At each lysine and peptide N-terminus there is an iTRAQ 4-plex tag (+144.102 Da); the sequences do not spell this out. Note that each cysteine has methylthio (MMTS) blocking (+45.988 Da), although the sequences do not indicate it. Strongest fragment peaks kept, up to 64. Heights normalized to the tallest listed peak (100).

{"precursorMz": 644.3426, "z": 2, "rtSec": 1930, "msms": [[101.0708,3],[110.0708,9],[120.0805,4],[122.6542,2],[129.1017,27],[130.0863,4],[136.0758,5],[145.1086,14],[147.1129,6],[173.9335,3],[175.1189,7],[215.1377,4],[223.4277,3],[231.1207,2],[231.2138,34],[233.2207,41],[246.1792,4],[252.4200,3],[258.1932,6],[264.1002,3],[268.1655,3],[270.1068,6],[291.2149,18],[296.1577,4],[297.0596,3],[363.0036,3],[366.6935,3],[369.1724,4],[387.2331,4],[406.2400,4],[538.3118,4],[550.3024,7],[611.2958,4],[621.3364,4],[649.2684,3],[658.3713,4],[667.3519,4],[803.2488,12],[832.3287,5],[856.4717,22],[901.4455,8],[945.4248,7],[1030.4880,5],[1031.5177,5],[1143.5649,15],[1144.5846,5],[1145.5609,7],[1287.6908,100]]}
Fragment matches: immonium F at 120.0805 | immonium Y at 136.0758 | whole tag at 145.1086 | b1 at 258.1932 | y1 at 291.2149 | b2 at 387.2331 | y2 at 406.2400 | b3 at 550.3024 | b4 at 621.3364 | y4 at 667.3519 | y6 at 901.4455 | y7 at 1030.4880
Best hit: LEYAFNDK (prob. 90%)
Chemical formula: C54[13C]6H90N12[15N]2O17 | Precursor error: -3.4 ppm | Bonds covered: 6 of 7 | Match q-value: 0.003 | Observed mass: 1286.671 Da

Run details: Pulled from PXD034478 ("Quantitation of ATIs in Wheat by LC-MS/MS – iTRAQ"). The study's record names Triticum aestivum and Triticum turgidum subsp. durum. Digest: trypsin. Run on Q Exactive HF.